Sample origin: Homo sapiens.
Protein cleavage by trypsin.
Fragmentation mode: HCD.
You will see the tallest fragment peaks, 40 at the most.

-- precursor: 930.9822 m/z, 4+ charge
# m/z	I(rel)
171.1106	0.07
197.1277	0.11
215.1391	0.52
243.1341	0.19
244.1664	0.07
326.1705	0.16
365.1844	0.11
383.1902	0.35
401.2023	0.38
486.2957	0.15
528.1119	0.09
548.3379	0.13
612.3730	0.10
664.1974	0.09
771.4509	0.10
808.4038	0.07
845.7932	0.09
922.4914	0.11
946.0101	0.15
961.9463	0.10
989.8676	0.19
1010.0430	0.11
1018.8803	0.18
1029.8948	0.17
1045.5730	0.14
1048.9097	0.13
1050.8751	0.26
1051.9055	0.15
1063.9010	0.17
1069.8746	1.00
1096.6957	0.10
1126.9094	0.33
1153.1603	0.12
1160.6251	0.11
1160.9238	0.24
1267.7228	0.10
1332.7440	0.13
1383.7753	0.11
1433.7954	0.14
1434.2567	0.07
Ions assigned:
y7 771.4509
y10^2 548.3379
y12^2 612.3730
y17^2 946.0101
y18^2 1010.0430
y19^2 1045.5730
y29^3 1050.8751
y30^3 1069.8746
b2 243.1341
b4 401.2023
b3-18 326.1705
b4-18 383.1902
a2 215.1391
ID: EITGIGPSTTTETETIAKYEIM(+15.99)DGAPVKGESIPIR (prob. 0.60)